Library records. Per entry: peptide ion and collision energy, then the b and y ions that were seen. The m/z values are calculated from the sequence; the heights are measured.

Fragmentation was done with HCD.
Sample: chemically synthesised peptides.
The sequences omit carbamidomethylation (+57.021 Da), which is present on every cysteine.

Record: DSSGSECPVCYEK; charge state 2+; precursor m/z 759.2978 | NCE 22
439.219 / 25 (y3),
478.204 / 22 (y7++),
599.249 / 45 (y4),
658.268 / 68 (y11++),
795.371 / 100 (y6),
919.346 / 32 (b9),
955.401 / 68 (y7),
1084.444 / 54 (y8),
1171.476 / 26 (y9),
1228.497 / 47 (y10)

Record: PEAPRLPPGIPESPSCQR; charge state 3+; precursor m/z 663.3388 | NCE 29
175.119 / 3 (y1),
227.103 / 31 (b2),
298.140 / 5 (b3),
303.178 / 2 (y2),
324.150 / 7 (y5++),
332.692 / 1 (b6++),
367.666 / 5 (y6++),
381.219 / 5 (b7++),
429.745 / 1 (b8++),
458.256 / 25 (b9++),
463.208 / 2 (y3),
480.714 / 100 (y8++),
514.798 / 12 (b10++),
537.256 / 1 (y9++),
550.240 / 4 (y4),
551.294 / 2 (b5),
563.324 / 4 (b11++),
627.846 / 2 (b12++),
647.293 / 36 (y5),
664.378 / 5 (b6),
671.362 / 1 (b13++),
734.325 / 54 (y6),
761.430 / 1 (b7),
845.938 / 12 (y15++),
863.368 / 22 (y7),
881.457 / 14 (y16++),
915.505 / 59 (b9),
945.978 / 8 (y17++),
960.420 / 88 (y8),
1028.589 / 81 (b10),
1130.526 / 1 (y10),
1227.579 / 1 (y11),
1254.684 / 1 (b12)

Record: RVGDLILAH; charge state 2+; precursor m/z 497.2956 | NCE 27
156.077 / 100 (y1),
227.114 / 32 (y2),
313.198 / 1 (b3),
327.700 / 2 (b6++),
340.198 / 8 (y3),
341.200 / 1 (y6++),
384.242 / 5 (b7++),
419.761 / 1 (b8++),
428.225 / 12 (b4),
541.309 / 8 (b5),
566.366 / 4 (y5),
654.393 / 27 (b6),
767.477 / 40 (b7),
838.515 / 96 (b8)

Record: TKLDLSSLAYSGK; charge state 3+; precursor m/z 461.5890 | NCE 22
204.134 / 4 (y2),
230.150 / 2 (b2),
263.137 / 7 (y5++),
286.176 / 2 (b5++),
291.166 / 14 (y3),
319.679 / 13 (y6++),
329.692 / 6 (b6++),
363.195 / 9 (y7++),
373.208 / 4 (b7++),
429.750 / 5 (b8++),
454.230 / 48 (y4),
458.261 / 7 (b4),
465.269 / 1 (b9++),
525.267 / 100 (y5),
571.345 / 11 (b5),
638.351 / 23 (y6),
641.356 / 2 (y12++),
658.377 / 11 (b6),
725.383 / 25 (y7),
745.409 / 36 (b7),
812.415 / 4 (y8),
858.493 / 14 (b8),
929.530 / 4 (b9)

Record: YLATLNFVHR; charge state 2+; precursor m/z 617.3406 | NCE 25
175.119 / 12 (y1),
277.155 / 61 (b2),
312.178 / 14 (y2),
336.682 / 1 (y5++),
348.192 / 18 (b3),
393.224 / 3 (y6++),
411.246 / 9 (y3),
443.748 / 13 (y7++),
449.239 / 11 (b4),
479.267 / 64 (y8++),
535.809 / 22 (y9++),
558.315 / 11 (y4),
562.324 / 3 (b5),
672.358 / 43 (y5),
676.366 / 2 (b6),
785.442 / 30 (y6),
823.435 / 1 (b7),
886.489 / 43 (y7),
922.503 / 1 (b8),
957.526 / 100 (y8),
1059.562 / 5 (b9),
1070.611 / 4 (y9)

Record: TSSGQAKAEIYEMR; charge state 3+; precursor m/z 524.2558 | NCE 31
175.119 / 34 (y1),
189.087 / 59 (b2),
299.636 / 5 (y4++),
306.159 / 36 (y2),
435.202 / 19 (y3),
461.199 / 4 (b5),
520.266 / 7 (y8++),
555.784 / 12 (y9++),
598.265 / 53 (y4),
648.324 / 43 (y11++),
691.840 / 100 (y12++),
711.349 / 23 (y5),
735.356 / 43 (y13++),
840.392 / 27 (y6),
860.411 / 13 (b9),
911.429 / 62 (y7),
1039.524 / 24 (y8)

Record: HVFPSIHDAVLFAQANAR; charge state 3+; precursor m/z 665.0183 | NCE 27
175.119 / 3 (y1),
237.135 / 47 (b2),
246.156 / 1 (y2),
280.151 / 1 (y5++),
360.199 / 4 (y3),
384.203 / 9 (b3),
389.204 / 2 (y7++),
409.719 / 15 (b7++),
431.236 / 12 (y4),
445.746 / 1 (y8++),
467.233 / 51 (b8++),
502.751 / 100 (b9++),
552.285 / 90 (b10++),
559.295 / 22 (y5),
568.288 / 2 (b5),
608.827 / 38 (b11++),
630.332 / 42 (y6),
656.841 / 14 (y12++),
681.372 / 14 (b6),
682.362 / 17 (b12++),
713.383 / 1 (y13++),
717.880 / 8 (b13++),
756.900 / 1 (y14++),
777.400 / 70 (y7),
781.909 / 3 (b14++),
805.426 / 17 (y15++),
817.428 / 1 (b15++),
818.431 / 2 (b7),
874.449 / 1 (b16++),
878.960 / 46 (y16++),
890.484 / 59 (y8),
928.494 / 8 (y17++),
933.458 / 1 (b8),
989.553 / 20 (y9),
1004.495 / 2 (b9),
1060.590 / 15 (y10),
1103.563 / 4 (b10),
1175.617 / 17 (y11),
1216.647 / 3 (b11),
1312.676 / 3 (y12),
1512.792 / 1 (y14)

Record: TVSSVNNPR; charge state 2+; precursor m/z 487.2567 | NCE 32
175.119 / 5 (y1),
201.123 / 17 (b2),
272.172 / 5 (y2),
386.215 / 3 (y3),
500.258 / 13 (y4),
599.326 / 12 (y5),
686.358 / 18 (y6),
773.390 / 100 (y7)

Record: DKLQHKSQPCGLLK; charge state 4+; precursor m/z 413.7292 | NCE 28
147.113 / 36 (y1),
187.144 / 2 (y3++),
215.655 / 2 (y4++),
244.129 / 6 (b2),
260.197 / 33 (y2),
311.669 / 4 (b5++),
322.510 / 2 (b8+++),
344.195 / 59 (y9+++),
344.197 / 59 (y6++),
354.861 / 27 (b9+++),
357.213 / 5 (b3),
373.281 / 11 (y3),
375.716 / 5 (b6++),
419.233 / 4 (b7++),
427.212 / 6 (b11+++),
430.302 / 100 (y4),
451.742 / 1 (y8++),
470.262 / 10 (y12+++),
483.262 / 47 (b8++),
485.272 / 3 (b4),
512.961 / 6 (y13+++),
515.789 / 4 (y9++),
531.788 / 14 (b9++),
584.319 / 8 (y10++),
590.333 / 24 (y5),
622.331 / 6 (b5),
640.314 / 15 (b11++),
687.386 / 16 (y6),
696.856 / 15 (b12++),
750.426 / 1 (b6)

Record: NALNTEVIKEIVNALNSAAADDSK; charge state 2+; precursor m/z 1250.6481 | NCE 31
186.087 / 41 (b2),
234.145 / 77 (y2),
299.171 / 33 (b3),
349.172 / 55 (y3),
464.199 / 63 (y4),
514.262 / 34 (b5),
535.236 / 93 (y5),
606.273 / 100 (y6),
643.305 / 51 (b6),
677.310 / 62 (y7),
742.373 / 79 (b7),
764.342 / 92 (y8),
855.457 / 37 (b8),
878.385 / 89 (y9),
991.469 / 70 (y10),
1062.506 / 63 (y11),
1112.595 / 68 (b10),
1176.549 / 94 (y12),
1225.679 / 73 (b11),
1275.618 / 75 (y13),
1324.747 / 42 (b12),
1388.702 / 64 (y14),
1517.744 / 83 (y15),
1645.839 / 70 (y16),
1758.923 / 56 (y17)

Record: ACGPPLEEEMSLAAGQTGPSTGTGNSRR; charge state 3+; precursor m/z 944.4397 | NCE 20
232.075 / 41 (b2),
289.096 / 13 (b3),
374.196 / 1 (y7++),
386.149 / 3 (b4),
483.202 / 2 (b5),
516.763 / 3 (y10++),
545.273 / 3 (y11++),
595.797 / 5 (y12++),
596.286 / 12 (b6),
659.827 / 1 (y13++),
688.337 / 7 (y14++),
723.856 / 6 (y15++),
725.329 / 7 (b7),
759.374 / 9 (y16++),
815.916 / 3 (y17++),
854.371 / 1 (b8),
859.432 / 7 (y18++),
924.953 / 6 (y19++),
935.465 / 4 (y9),
989.474 / 12 (y20++),
1053.995 / 21 (y21++),
1118.517 / 24 (y22++),
1175.059 / 5 (y23++),
1223.585 / 42 (y24++),
1272.111 / 23 (y25++),
1300.622 / 100 (y26++),
1380.637 / 1 (y27++)

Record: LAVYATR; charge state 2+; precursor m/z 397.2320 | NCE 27
175.119 / 8 (y1),
185.128 / 53 (b2),
255.637 / 2 (y4++),
276.167 / 4 (y2),
284.197 / 5 (b3),
305.171 / 5 (y5++),
347.204 / 29 (y3),
447.260 / 1 (b4),
510.267 / 86 (y4),
518.297 / 6 (b5),
609.336 / 100 (y5),
680.373 / 50 (y6)

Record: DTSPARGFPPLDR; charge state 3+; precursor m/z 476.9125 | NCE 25
175.119 / 4 (y1),
217.082 / 12 (b2),
250.645 / 1 (y4++),
290.146 / 1 (y2),
299.171 / 20 (y5++),
304.114 / 1 (b3),
416.701 / 2 (b8++),
465.227 / 4 (b9++),
500.283 / 22 (y4),
514.785 / 3 (y9++),
563.312 / 71 (y10++),
597.336 / 19 (y5),
606.828 / 100 (y11++),
657.352 / 2 (y12++),
685.326 / 2 (b7),
832.395 / 11 (b8)

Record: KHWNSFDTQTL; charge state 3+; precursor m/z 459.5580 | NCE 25
132.102 / 100 (y1),
233.150 / 80 (y2),
266.161 / 14 (b2),
283.645 / 5 (b4++),
327.161 / 4 (b5++),
400.696 / 7 (b6++),
452.240 / 12 (b3),
458.209 / 40 (b7++),
508.733 / 49 (b8++),
566.283 / 7 (b4),
572.762 / 80 (b9++),
623.286 / 59 (b10++),
653.315 / 7 (b5),
800.384 / 6 (b6),
915.411 / 18 (b7),
1016.458 / 16 (b8),
1144.517 / 5 (b9)